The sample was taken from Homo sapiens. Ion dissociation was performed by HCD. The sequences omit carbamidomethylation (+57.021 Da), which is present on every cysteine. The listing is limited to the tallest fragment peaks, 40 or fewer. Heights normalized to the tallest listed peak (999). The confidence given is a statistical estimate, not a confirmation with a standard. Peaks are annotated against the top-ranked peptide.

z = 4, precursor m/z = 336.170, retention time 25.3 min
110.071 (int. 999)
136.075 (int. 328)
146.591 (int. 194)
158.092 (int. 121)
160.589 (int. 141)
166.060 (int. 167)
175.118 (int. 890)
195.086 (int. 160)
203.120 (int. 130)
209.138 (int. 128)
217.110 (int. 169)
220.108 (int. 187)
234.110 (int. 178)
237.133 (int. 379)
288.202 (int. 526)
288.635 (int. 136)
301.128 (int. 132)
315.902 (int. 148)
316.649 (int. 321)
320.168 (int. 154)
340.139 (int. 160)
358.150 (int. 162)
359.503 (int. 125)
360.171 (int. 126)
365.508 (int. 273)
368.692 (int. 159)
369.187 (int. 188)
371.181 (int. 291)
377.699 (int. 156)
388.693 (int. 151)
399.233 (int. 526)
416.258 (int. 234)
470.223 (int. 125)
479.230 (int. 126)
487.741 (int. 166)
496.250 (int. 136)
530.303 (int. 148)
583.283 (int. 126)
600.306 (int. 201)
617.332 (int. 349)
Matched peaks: 110.071 -> immonium H, 136.075 -> immonium Y, 158.092 -> y1-NH3, 175.118 -> y1, 195.086 -> int(GH), 203.120 -> a2, 209.138 -> int(VH-CO), 237.133 -> int(VH), 288.202 -> y2, 301.128 -> int(HY), 358.150 -> int(HYG), 368.692 -> y6-H2O^2, 369.187 -> y6-NH3^2, 371.181 -> y9^3, 377.699 -> y6^2, 399.233 -> y3-NH3, 416.258 -> y3, 479.230 -> y8-NH3^2, 487.741 -> y8^2, 530.303 -> y4, 600.306 -> y5-NH3, 617.332 -> y5
Candidate peptides:
* MVHYGHSNQLR, 90%
Chemical formula: C57H88N20O16S; Theoretical neutral mass: 1340.6408 Da; Bond coverage: 8 of 10; Species: Homo sapiens; Residues the ladder does not order: M1-V2, Y4-G5